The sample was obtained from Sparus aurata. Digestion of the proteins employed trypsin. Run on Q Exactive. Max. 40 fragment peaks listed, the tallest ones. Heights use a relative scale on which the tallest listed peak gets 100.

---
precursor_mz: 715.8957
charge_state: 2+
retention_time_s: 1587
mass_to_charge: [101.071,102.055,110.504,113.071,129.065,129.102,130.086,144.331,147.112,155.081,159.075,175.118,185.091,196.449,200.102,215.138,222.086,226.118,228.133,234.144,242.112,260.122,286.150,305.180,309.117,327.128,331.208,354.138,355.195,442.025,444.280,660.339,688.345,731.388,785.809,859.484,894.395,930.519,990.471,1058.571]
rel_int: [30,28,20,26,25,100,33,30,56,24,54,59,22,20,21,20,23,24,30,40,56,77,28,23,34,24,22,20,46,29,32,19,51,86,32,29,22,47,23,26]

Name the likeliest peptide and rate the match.
SATIQAKPDTLASK
Confidence: 99%
Lower-ranked matches: none found

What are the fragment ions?
y1-H2O at 129.10; y7 at 731.39; b3 at 260.12; y1 at 147.11; b3-H2O at 242.11; b2 at 159.08; y9 at 930.52; b4-H2O at 355.20; y2 at 234.14; y1-NH3 at 130.09; imm(Q) at 101.07; y8 at 859.48; y10 at 1058.57; y3 at 305.18; int(QA) at 200.10; int(TI) at 215.14